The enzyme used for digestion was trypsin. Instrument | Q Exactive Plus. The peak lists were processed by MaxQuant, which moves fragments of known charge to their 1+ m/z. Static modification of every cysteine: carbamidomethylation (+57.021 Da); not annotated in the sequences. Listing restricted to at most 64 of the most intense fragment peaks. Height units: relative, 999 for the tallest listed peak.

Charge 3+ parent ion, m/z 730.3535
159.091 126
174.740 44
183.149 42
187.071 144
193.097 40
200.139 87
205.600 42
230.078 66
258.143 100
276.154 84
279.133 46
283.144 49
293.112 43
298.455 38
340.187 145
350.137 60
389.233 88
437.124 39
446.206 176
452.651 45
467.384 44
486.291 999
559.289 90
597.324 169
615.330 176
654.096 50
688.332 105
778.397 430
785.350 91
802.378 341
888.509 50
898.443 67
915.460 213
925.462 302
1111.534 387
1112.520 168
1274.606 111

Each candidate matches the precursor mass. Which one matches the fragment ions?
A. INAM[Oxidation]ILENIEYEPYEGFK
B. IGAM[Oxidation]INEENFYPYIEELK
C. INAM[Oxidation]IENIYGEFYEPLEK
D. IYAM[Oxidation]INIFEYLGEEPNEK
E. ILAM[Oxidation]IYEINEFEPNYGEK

It is C, INAM[Oxidation]IENIYGEFYEPLEK. b and y ions matched to peaks: 4 for A, 1 for B, 13 for C, 4 for D and 1 for E.

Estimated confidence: near certain, 99%
Peak annotations:
ion	m/z
y2+	276.15
y3+	389.23
y4+	486.29
y5+	615.33
y6+	778.40
y7+	925.46
y9+	1111.53
y10+	1274.61
b4+	446.21
b5+	559.29
b6+	688.33
b7+	802.38
b8+	915.46
y2-H2O+	258.14
y5-H2O+	597.32
b7-NH3+	785.35
b8-NH3+	898.44
a2+	200.14
internal-GE	187.07
internal-YE	293.11
internal-EPL	340.19
internal-YGE	350.14